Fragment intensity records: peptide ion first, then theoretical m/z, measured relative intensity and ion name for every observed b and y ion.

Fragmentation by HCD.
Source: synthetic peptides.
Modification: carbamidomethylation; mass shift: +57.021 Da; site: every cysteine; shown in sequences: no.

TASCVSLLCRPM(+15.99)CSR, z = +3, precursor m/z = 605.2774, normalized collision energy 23
173.0921 21 b2
260.1241 4 b3
411.6891 2 y6++
420.1548 3 b4
491.7044 6 y7++
519.2231 5 b5
548.2465 33 y8++
574.7812 1 b10++
648.3045 60 y10++
697.8387 34 y11++
719.3392 1 b7
777.8540 23 y12++
821.3701 100 y13++
856.8886 5 y14++
1095.4856 4 y8

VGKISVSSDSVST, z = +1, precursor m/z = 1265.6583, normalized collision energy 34
285.1921 65 b3
398.2762 100 b4
485.3082 80 b5
584.3766 66 b6
671.4086 29 b7
758.4407 13 b8
873.4677 30 b9
960.4996 32 b10
1059.5681 19 b11
1109.5685 7 y11
1146.6001 13 b12

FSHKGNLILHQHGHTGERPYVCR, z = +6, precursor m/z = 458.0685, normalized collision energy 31
175.1190 20 y1
235.1077 25 b2
279.1452 7 b5++
335.1496 9 y2
372.1666 7 b3
392.7086 10 b7++
425.5401 8 y10+++
425.7213 12 y6++
434.2180 43 y3
444.5473 7 y11+++
449.2507 25 b8++
490.2336 52 y12+++
490.2426 52 y7++
518.7533 96 y8++
532.9198 11 y13+++
536.2831 15 b14+++
569.2771 100 y9++
578.6061 91 y14+++
597.2814 10 y4
616.3008 94 y15+++
637.8066 25 y10++
653.9955 20 y16+++
666.3173 51 y11++
694.3341 18 y5
734.8467 61 y12++
784.4100 10 b7
798.8760 37 y13++

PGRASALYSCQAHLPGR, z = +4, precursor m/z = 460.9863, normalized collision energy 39
155.0815 7 b2
165.1002 1 y3++
175.1190 30 y1
232.1404 6 y2
270.6481 5 b6++
290.1717 7 y5++
311.1826 9 b3
325.6903 3 y6++
327.1901 3 b7++
329.1932 100 y3
382.2197 2 b4
389.7196 1 y7++
442.2773 42 y4
469.2518 14 b5
469.7349 11 y8++
513.2509 14 y9++
532.2531 2 b10++
540.2889 70 b6
579.3362 39 y5
594.7826 5 y10++
650.3733 29 y6
653.3729 38 b7
778.4318 13 y7
816.4363 3 b8
903.4683 1 b9
938.4625 5 y8
1025.4945 6 y9

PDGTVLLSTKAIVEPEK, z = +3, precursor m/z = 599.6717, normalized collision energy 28
147.1128 19 y1
187.1077 1 y3++
213.0870 36 b2
270.1085 11 b3
276.1554 3 y2
371.1561 12 b4
373.2082 65 y3
457.2713 10 y8++
470.2245 12 b5
502.2508 12 y4
507.7951 7 y9++
542.3058 12 b11++
551.3112 17 y10++
583.3086 27 b6
598.8479 5 b12++
601.3192 22 y5
607.8531 15 y11++
664.3952 24 y12++
696.3926 13 b7
712.9034 6 b14++
713.9294 22 y13++
714.4033 33 y6
764.4532 8 y14++
783.4247 3 b8
785.4404 51 y7
792.9640 79 y15++
825.9510 2 b16++
850.4775 100 y16++
884.4724 2 b9
913.5353 10 y8
1012.5673 2 b10
1014.5830 8 y9
1101.6150 18 y10
1196.6885 3 b12
1214.6991 10 y11
1327.7832 6 y12